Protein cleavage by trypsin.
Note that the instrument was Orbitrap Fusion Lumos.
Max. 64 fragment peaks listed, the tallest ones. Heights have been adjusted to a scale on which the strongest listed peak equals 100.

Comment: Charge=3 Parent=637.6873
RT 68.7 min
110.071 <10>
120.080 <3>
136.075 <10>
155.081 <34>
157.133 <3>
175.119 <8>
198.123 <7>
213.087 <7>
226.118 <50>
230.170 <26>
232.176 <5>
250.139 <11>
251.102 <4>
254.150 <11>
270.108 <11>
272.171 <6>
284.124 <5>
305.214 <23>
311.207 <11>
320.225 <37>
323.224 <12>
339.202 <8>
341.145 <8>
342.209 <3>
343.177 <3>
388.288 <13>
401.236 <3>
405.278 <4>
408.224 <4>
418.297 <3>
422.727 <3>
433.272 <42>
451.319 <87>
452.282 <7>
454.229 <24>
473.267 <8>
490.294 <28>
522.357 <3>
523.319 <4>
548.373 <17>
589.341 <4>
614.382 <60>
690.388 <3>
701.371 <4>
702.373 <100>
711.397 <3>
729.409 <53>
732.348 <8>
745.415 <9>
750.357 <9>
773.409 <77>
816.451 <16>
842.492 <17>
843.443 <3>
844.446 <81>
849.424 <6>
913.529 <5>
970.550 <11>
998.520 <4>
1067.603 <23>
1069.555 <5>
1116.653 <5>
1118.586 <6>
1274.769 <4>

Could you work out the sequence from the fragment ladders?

Taking the precursor at m/z 637.6873 with its charge of 3+, we get a neutral mass of 1910.040 Da.

From a start of water plus a proton (19.018), the y ions read from the C-terminal end:
y1 451.319: +432.301 = K(+304.21)
y2 614.382: +163.063 = Y
y3 729.409: +115.027 = D
y4 842.492: +113.083 = L/I
y5 913.529: +71.037 = A
y6 970.550: +57.021 = G
y7 1067.603: +97.053 = P
Gap from the last y ion to MH+: 843.44 = a gap of unknown composition

With a proton (1.007) as the starting point, the b ladder from the N-terminus reads:
b1 433.272: +432.265 = Q with the terminal +304.21
b2 490.294: +57.022 = G
b4 702.373: +212.079 = possibly D + P
b5 773.409: +71.036 = A
b6 844.446: +71.037 = A
b8 998.520: +154.074 = possibly G + P
b9 1069.555: +71.035 = A

Combined: [TMTpro]-QG(212.079 Da)AAPGALDYK[TMTpro]. These steps give only the mass of each gap. Any L could be I.

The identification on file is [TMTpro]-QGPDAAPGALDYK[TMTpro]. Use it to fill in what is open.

212.079 Da is PD, whose residues add up to 212.080.
Total: 1910.039 Da calculated, 1910.040 Da from the precursor.

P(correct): 0.99
Assigned peaks: immonium Y 136.075, internal-GP 155.081, internal-PD 213.087, internal-APG 226.118, internal-GPD 270.108, internal-PDA 284.124, cleaved tag 305.214, internal-PGAL 339.202, internal-GPDA 341.145, a(1) 405.278, b(1) 433.272, y(1) 451.319, internal-PGALD 454.229, b(2)-NH3 473.267, b(2) 490.294, y(2) 614.382, b(4) 702.373, y(3)-H2O 711.397, y(3) 729.409, a(5) 745.415, b(5) 773.409, a(6) 816.451, y(4) 842.492, b(6) 844.446, y(5) 913.529, y(6) 970.550, b(8) 998.520, y(7) 1067.603, b(9) 1069.555